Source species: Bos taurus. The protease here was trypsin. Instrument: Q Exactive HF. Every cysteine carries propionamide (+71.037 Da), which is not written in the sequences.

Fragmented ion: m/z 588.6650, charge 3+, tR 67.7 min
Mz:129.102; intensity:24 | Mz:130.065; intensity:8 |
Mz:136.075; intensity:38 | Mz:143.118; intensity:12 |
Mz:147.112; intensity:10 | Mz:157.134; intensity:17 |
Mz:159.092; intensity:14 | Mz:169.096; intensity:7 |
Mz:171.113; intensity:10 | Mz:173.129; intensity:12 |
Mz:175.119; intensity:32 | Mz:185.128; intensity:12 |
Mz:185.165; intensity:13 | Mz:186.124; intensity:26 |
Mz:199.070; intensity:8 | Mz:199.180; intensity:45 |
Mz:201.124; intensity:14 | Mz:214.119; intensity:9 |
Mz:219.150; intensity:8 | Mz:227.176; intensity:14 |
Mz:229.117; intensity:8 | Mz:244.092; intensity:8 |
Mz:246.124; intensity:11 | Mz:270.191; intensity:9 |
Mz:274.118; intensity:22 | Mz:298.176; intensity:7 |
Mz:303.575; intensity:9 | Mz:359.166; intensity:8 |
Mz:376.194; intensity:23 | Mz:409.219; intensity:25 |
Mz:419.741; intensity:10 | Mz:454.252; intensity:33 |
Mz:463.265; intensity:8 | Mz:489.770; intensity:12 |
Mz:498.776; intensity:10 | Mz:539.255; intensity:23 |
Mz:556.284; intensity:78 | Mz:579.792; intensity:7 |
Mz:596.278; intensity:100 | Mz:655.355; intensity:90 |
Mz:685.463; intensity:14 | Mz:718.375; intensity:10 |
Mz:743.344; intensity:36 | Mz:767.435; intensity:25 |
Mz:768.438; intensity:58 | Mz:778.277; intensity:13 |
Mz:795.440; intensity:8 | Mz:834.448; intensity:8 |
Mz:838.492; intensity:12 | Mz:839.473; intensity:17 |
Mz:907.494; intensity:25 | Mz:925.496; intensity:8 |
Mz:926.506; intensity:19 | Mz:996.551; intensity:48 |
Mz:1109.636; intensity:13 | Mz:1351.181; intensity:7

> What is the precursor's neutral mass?
The calculation (m/z − 1.00728) × 3 returns 1762.973 Da.

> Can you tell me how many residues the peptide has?
Number of residues: 16.

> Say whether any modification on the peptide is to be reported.
No modification to report.

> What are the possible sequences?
{"LRPLASEASAIVFFSR": "99%"}

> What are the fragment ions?
LA-CO internal (157.134), y1 (175.119), LA internal (185.128), b2 (270.191), y3 (409.219), b8(2+) (419.741), b9-H2O(2+) (454.252), b9(2+) (463.265), b10-H2O(2+) (489.770), b10(2+) (498.776), y4-NH3 (539.255), y4 (556.284), y5 (655.355), b7 (767.435), y6 (768.438), b15(2+) (795.440), b8 (838.492), y7 (839.473), b9-H2O (907.494), b9 (925.496), y8 (926.506), b10 (996.551), b11 (1109.636)